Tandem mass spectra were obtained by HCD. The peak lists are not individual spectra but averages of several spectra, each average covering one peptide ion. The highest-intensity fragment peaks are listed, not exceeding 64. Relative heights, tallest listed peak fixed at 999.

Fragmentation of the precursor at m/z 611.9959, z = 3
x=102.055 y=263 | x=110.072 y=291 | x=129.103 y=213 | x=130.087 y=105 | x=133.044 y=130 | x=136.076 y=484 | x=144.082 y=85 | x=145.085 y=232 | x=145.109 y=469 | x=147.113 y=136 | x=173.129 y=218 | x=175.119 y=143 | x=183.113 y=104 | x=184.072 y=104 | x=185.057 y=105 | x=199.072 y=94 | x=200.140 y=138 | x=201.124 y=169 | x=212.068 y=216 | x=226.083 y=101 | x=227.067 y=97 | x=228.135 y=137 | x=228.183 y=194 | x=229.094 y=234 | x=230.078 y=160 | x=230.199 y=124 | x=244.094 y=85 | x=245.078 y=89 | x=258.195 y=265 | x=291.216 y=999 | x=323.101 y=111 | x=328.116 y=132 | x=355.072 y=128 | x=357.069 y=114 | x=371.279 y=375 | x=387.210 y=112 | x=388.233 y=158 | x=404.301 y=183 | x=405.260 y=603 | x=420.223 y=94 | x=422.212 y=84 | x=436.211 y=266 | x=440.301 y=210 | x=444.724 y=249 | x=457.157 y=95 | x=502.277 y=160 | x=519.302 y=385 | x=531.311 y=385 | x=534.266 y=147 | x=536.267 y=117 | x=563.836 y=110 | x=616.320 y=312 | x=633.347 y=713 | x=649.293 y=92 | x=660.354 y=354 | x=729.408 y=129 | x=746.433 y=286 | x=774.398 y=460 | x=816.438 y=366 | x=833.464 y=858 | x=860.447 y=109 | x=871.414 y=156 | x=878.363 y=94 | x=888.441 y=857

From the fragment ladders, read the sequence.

With m/z 611.9959 and charge 3+, the precursor has a neutral mass of 1832.966 Da.

The y ions, taken from the C-terminus, build up from water plus a proton (19.018):
y1 291.216: +272.198 = K(+144.10)
y2 405.260: +114.044 = N
y3 519.302: +114.042 = N
y4 633.347: +114.045 = N
y5 746.433: +113.086 = L/I
y6 833.464: +87.031 = S
Between the last y ion and the whole peptide (MH+): 1000.51 = a gap, left open

For the b series, read from the N-terminus and start from a proton (1.007):
b1 258.195: +257.188 = L/I with the terminal +144.10
b2 371.279: +113.084 = L/I
b 531.311: +160.032 = a gap consistent with C + G
b 660.354: +129.043 = E
b 774.398: +114.044 = N
b 888.441: +114.043 = N

b 888.441 plus y 833.464 differs from the neutral mass plus two protons by 113.08 = L/I

Putting the steps together: (+144.10)-LL(160.032 Da)ENNLSLNNNK(+144.10). This is not a full sequence. Each L may be isoleucine.

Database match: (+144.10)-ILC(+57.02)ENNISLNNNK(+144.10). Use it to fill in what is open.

- C(+57.02): calculated 160.031, observed 160.032
Its calculated mass is 1832.966 Da, and the precursor gives 1832.966.

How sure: 0.99
Peak labels: 291.216 is y1; 833.464 is y6; 888.441 is b6; 633.347 is y4; 405.260 is y2; 145.109 is intact tag; 774.398 is b5; 519.302 is y3; 531.311 is b3; 371.279 is b2; 816.438 is y6-NH3; 660.354 is b4; 616.320 is y4-NH3; 746.433 is y5; 258.195 is b1; 102.055 is Imm-E; 229.094 is internal NN; 173.129 is internal IS-CO; 201.124 is internal IS; 502.277 is y3-NH3; 388.233 is y2-NH3; 871.414 is b6-NH3; 200.140 is internal NI-CO; 228.135 is internal NI; 133.044 is Imm-C(cam); 729.408 is y5-NH3; 230.199 is a1; 860.447 is a6; 183.113 is internal IS-H2O; 226.083 is internal EN-H2O; 244.094 is internal EN